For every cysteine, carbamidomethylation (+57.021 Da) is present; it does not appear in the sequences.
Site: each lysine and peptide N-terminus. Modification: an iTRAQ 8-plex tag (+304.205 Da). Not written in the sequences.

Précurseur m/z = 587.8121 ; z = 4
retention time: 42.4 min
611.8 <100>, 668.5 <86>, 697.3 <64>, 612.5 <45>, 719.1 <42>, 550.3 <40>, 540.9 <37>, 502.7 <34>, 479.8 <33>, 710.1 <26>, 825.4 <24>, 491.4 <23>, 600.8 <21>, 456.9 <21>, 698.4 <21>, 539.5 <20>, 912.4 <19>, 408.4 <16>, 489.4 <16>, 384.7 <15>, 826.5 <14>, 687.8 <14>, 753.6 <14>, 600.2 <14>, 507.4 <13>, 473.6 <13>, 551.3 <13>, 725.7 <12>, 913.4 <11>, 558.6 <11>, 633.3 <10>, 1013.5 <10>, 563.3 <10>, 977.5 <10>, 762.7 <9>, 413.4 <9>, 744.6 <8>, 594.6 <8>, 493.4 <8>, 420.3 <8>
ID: DKEVAALTSQM(ox)DM(ox)LR
Est. probability: 0.99
Alternatives: n/a
Modifications: oxidation on M11 and oxidation on M13
Elemental formula: C84[13C]14H170N26[15N]2O33S2
Mass error: -6.1 ppm
Share of listed intensity explained: 64%
Cleavages seen: 9 of 14
Protein match: CAP-Gly domain-containing linker protein 2 (Clip2, O55156)
Observed mass: 2347.219 Da
Residues whose order the peaks leave open: K2-E3, D12-R15
Fragment matches: 550.3 = y4; 697.3 = y5; 825.4 = y6; 413.4 = y6²⁺; 912.4 = y7; 456.9 = y7²⁺; 1013.5 = y8; 507.4 = y8²⁺; 420.3 = b1; 491.4 = b3²⁺; 540.9 = b4²⁺; 611.8 = b6²⁺; 668.5 = b7²⁺; 719.1 = b8²⁺; 762.7 = b9²⁺; 710.1 = b8-H2O²⁺; 753.6 = b9-H2O²⁺; 551.3 = y4 M+1; 698.4 = y5 M+1; 913.4 = y7 M+1

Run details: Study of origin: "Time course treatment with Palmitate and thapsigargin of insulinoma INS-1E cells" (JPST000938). The sample comes from Rattus rattus. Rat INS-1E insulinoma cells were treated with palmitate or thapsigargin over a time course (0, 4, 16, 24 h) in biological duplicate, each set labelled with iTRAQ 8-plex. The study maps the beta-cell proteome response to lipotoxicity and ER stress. Experimental condition: material: INS-1E insulinoma cells; strain: INS-1E. Digestion: trypsin. Spectra were recorded on LTQ Orbitrap Velos using CID fragmentation. Fragment m/z values are accurate only to about 0.5.